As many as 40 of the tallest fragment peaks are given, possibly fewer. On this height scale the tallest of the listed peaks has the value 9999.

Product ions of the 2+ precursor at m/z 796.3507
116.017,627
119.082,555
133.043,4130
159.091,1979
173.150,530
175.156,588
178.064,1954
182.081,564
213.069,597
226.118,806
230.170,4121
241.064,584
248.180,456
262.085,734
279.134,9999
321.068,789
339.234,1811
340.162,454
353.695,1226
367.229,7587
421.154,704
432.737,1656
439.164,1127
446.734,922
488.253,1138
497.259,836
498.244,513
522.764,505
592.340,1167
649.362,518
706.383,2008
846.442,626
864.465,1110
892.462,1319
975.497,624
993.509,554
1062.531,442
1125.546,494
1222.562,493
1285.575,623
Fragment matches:
imm C(cam) 133.043
imm W 159.091
y1 182.081
int. PQ 226.118
cleaved tag 230.170
int. TC[+57.0215] 262.085
y2 279.134
int. C[+57.0215]C[+57.0215] 321.068
a1 339.234
int. PQGG 340.162
b5^2+ 353.695
b1 367.229
y3-18 421.154
y3 439.164
b6^2+ 446.734
b7-18^2+ 488.253
b7^2+ 497.259
b3 592.340
b4 649.362
b5 706.383
a6 864.465
b6 892.462
b7-18 975.497
b7 993.509
Likeliest peptide: [+229.1629]-HPQGGWTC[+57.0215]C[+57.0215]PY
Conf.: very high, 99%
Other possibilities: none close
Modified residues: a TMT 6/10/11-plex tag on the N-terminus, carbamidomethylation on C8 and carbamidomethylation on C9 | Chemical formula: C67[13C]4H99N18[15N]O19S2 | Precursor error: -2.6 ppm | Matched intensity: 80% | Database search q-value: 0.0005 | Observed mass: 1590.687 Da | Specificity: one end was not made by the enzyme

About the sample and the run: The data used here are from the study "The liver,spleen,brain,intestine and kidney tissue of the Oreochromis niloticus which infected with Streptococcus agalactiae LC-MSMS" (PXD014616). The sample was prepared from Oreochromis niloticus niloticus. Nile tilapia were infected with a virulent Streptococcus agalactiae strain (HN016) or its attenuated passage-derived strain (YM001), alongside uninfected controls, to study how the pathogen causes acute meningitis. Host tissues were analysed by TMT-labelled quantitative proteomics with high-pH peptide fractionation. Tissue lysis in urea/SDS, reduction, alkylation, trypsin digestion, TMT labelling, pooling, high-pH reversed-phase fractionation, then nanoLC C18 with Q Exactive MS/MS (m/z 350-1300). Conditions of this sample: fraction: 10. Digest: trypsin. The instrument was Q Exactive, and the fragmentation method was HCD.